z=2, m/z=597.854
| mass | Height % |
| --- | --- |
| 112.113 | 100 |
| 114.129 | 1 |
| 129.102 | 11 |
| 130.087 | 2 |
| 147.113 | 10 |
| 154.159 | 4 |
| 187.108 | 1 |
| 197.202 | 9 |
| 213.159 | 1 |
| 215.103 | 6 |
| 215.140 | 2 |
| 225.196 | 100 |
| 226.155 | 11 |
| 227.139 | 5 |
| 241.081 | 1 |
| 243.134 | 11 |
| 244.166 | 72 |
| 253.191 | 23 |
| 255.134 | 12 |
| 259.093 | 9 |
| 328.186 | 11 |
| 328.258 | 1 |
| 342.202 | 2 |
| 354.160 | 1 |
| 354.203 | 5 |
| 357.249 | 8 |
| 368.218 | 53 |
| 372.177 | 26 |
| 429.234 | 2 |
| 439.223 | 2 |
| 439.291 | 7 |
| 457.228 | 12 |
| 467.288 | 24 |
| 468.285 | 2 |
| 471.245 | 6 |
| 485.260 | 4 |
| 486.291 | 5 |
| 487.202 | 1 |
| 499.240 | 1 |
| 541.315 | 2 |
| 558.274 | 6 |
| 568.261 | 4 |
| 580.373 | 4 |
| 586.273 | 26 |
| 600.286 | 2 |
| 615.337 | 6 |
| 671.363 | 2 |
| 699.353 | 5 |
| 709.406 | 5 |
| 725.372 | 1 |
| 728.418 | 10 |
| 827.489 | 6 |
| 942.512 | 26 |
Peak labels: y_1 +K 147.113; y_2 +P 244.166; y_3 +I 357.249; y_4 +E 486.291; y_5 +E 615.337; y_6 +L 728.418; y_7 +V 827.489; y_8 +D 942.512; b_2 +[+26.0157]-IL 253.191; b_3 +D 368.218; b_4 +V 467.288; b_5 +L 580.373; b_6 +E 709.406; y_1-H2O 129.102; y_1-NH3 130.087; y_2-H2O 226.155; y_2-NH3 227.139; y_4-H2O 468.285; a_1 112.113; a_2 225.196; a_4 439.291; internal DV-CO 187.108; internal VL 213.159; internal DV 215.103; internal LE-CO 215.140; internal EE-H2O 241.081; internal LE 243.134; internal EE 259.093; internal LDV 328.186; internal VLE 342.202; internal LEE 372.177; internal DVLE 457.228; internal VLEE 471.245; internal LEEI 485.260
Leading candidate: [+26.0157]-ILDVLEEIPK
Probability: 90%
Modified residues: an acetaldehyde adduct on the N-terminus
Theoretical neutral mass: 1193.6907 Da
Matched intensity: 87%
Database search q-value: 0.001
Protein: NADH dehydrogenase [ubiquinone] 1 alpha subcomplex subunit 5 (NDUFA5, Q16718)
Location: 31-40
Species: Homo sapiens
Neutral mass: 1193.693 Da
Order taken from the database: I1-L2

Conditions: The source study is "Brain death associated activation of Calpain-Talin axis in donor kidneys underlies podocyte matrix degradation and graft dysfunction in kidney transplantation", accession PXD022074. The material is from Homo sapiens. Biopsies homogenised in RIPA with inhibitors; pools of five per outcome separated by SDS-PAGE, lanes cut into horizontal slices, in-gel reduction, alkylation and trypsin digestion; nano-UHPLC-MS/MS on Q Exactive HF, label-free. Conditions of this sample: run type: fraction series; material: kidney cortex biopsy, pooled; fraction: gel slice 23. Protease used: trypsin. Instrument = Q Exactive HF.